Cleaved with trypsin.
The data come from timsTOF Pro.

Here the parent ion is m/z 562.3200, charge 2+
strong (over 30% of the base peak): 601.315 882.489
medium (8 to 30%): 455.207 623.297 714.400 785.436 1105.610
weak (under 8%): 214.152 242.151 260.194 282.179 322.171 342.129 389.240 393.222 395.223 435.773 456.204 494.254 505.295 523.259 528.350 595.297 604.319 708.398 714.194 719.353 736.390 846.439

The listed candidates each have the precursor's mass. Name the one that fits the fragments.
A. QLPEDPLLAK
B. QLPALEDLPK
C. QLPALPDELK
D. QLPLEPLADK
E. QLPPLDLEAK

C, that is, QLPALPDELK.

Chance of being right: 0.99
Annotation:
m/z 214.152: a2+
m/z 242.151: b2+
m/z 260.194: y2+
m/z 282.179: LPA internal
m/z 322.171: b3-NH3+
m/z 342.129: PDE internal
m/z 389.240: y3+
m/z 393.222: y7++
m/z 601.315: y5+
m/z 623.297: PALPDE internal
m/z 714.400: y6+
m/z 785.436: y7+
m/z 846.439: b8-H2O+
m/z 882.489: y8+